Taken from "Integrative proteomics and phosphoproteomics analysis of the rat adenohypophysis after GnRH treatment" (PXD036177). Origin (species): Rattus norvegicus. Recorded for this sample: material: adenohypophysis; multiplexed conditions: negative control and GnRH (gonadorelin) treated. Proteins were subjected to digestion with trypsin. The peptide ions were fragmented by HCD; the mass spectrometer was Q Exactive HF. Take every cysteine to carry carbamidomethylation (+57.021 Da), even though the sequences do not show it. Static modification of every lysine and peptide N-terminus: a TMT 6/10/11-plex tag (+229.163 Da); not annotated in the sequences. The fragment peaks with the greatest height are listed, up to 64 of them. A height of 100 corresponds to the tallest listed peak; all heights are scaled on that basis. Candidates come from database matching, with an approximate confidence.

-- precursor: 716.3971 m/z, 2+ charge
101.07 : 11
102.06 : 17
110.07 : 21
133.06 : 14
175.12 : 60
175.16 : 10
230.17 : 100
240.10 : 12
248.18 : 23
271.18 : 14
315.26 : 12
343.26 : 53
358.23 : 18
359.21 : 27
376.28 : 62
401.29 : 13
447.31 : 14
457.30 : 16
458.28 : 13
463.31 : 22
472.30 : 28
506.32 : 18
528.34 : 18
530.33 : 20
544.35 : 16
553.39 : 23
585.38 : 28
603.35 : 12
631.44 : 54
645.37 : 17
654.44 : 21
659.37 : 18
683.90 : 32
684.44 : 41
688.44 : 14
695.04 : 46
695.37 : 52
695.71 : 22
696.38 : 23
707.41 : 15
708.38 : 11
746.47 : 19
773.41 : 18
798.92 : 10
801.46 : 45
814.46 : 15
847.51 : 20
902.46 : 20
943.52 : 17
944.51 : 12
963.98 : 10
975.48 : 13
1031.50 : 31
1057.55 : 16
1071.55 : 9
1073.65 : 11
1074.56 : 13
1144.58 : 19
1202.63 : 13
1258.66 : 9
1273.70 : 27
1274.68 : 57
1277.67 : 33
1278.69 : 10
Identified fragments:
- y1, 175.12
- y3, 401.29
- y4, 530.33
- y9, 1074.56
- b2, 358.23
- b3, 457.30
- b5, 659.37
- b6, 773.41
- b7, 902.46
- b8, 1031.50
- b9, 1144.58
- y2-NH3, 271.18
- immonium E, 102.06
- cleaved tag, 230.17
Rank 1: GAVAMNEELLR, confident
Modifications: only the fixed ones
Precursor error: +2.9 ppm
Cleavages seen: 8 of 10
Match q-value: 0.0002